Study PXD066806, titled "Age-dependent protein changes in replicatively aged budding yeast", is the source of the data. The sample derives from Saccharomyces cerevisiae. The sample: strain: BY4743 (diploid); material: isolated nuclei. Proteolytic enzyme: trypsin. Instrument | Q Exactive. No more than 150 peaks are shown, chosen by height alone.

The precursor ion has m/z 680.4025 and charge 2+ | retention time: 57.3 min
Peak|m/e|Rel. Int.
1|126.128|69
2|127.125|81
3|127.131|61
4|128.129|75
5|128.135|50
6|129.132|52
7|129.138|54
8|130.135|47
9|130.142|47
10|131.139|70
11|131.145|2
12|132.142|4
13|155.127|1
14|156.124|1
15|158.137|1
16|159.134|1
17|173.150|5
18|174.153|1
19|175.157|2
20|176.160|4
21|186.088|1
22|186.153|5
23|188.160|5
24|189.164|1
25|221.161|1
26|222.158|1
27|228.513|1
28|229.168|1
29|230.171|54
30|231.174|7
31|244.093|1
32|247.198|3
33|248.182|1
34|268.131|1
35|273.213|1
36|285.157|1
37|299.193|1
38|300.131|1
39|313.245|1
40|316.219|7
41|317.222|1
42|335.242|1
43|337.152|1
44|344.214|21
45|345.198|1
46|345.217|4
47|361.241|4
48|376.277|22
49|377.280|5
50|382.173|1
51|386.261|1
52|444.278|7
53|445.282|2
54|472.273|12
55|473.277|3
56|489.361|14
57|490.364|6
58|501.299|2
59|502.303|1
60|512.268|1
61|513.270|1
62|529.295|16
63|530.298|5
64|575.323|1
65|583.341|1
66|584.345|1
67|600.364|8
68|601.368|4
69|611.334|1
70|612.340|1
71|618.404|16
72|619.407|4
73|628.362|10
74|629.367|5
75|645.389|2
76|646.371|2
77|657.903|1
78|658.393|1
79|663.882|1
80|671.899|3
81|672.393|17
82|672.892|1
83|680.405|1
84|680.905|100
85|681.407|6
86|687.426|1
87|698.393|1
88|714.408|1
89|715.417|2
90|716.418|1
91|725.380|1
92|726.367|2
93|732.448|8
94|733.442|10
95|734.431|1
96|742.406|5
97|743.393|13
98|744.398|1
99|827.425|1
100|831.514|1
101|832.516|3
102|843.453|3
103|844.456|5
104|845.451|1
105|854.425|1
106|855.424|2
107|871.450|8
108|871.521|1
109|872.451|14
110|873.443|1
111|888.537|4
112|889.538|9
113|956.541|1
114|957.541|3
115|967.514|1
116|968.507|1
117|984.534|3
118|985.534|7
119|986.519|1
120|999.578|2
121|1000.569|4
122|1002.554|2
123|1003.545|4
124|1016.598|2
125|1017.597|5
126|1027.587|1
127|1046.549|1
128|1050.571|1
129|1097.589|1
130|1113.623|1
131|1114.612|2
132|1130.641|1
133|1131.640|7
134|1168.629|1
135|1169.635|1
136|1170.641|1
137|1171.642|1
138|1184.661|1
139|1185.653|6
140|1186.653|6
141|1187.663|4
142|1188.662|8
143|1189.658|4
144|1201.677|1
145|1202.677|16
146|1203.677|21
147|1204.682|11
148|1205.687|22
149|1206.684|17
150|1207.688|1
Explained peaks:
- 376.277: y1
- 489.361: y2
- 618.404: y3
- 732.448: y4
- 831.514: y5
- 888.537: y6
- 1016.598: y7
- 344.214: b1
- 472.273: b2
- 529.295: b3
- 628.362: b4
- 742.406: b5
- 871.450: b6
- 984.534: b7
- 715.417: y4-NH3
- 999.578: y7-NH3
- 512.268: b3-NH3
- 611.334: b4-NH3
- 725.380: b5-NH3
- 854.425: b6-NH3
- 967.514: b7-NH3
- 316.219: a1
- 444.278: a2
- 501.299: a3
- 600.364: a4
- 714.408: a5
- 843.453: a6
- 956.541: a7
- 671.899: prec-NH3++
- 680.405: prec++
- 285.157: int QGV
- 230.171: tag ion
- 126.128: tag reporter
- 127.125: tag reporter
- 127.131: tag reporter
- 128.129: tag reporter
- 128.135: tag reporter
- 129.132: tag reporter
- 129.138: tag reporter
- 130.135: tag reporter
- 130.142: tag reporter
- 131.139: tag reporter
- 131.145: tag reporter
- 132.142: tag reporter isotope
- 231.174: tag ion isotope
- 317.222: a1 isotope
- 345.217: b1 isotope
- 377.280: y1 isotope
- 445.282: a2 isotope
- 473.277: b2 isotope
- 490.364: y2 isotope
- 502.303: a3 isotope
- 513.270: b3-NH3 isotope
- 530.298: b3 isotope
- 601.368: a4 isotope
- 612.340: b4-NH3 isotope
- 619.407: y3 isotope
- 629.367: b4 isotope
- 716.418: y4-NH3 isotope
Assignment: [TMT6plex]-NQGVNELK[TMT6plex] (0.99)
Mods: a TMT 6/10/11-plex tag on the N-terminus and a TMT 6/10/11-plex tag on K8; Molecular formula: C53[13C]8H104N14[15N]2O18; Calculated monoisotopic mass: 1358.7924 Da; Error: -1.4 ppm; Bonds covered: 7 of 7; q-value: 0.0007